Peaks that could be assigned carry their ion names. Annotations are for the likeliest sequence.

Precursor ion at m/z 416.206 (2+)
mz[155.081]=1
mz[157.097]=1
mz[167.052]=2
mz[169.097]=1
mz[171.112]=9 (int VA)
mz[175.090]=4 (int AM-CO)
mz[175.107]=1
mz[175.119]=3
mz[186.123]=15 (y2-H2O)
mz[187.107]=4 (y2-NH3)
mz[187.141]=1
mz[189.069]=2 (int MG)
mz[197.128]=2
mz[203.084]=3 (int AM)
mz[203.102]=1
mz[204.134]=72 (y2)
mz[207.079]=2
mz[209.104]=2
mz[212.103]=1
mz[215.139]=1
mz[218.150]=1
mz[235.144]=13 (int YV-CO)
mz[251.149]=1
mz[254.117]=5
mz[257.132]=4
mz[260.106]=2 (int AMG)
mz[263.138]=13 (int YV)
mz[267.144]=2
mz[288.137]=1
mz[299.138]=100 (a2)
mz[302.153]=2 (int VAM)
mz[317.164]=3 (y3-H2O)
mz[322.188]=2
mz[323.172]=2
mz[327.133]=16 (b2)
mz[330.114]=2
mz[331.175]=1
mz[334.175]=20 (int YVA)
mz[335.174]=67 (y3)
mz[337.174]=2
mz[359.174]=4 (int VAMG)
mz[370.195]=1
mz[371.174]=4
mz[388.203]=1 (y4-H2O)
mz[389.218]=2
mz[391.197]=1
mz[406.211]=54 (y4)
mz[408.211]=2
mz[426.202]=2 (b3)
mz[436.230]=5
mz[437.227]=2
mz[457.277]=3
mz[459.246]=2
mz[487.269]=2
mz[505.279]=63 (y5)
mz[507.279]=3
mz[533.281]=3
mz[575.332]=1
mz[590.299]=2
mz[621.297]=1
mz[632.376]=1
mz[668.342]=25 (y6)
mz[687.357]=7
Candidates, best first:
1. YYVAMGK, 99%
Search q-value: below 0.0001
Protein match: Pyruvate carboxylase (pyc, Q5LU87)

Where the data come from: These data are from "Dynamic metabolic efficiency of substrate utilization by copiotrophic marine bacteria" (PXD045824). The study covers Alteromonas macleodii and Ruegeria pomeroyi DSS-3. Recorded for this sample: strain: DSS-3; material: cells; medium: acetate. Digested with trypsin. Data were collected on Orbitrap Fusion.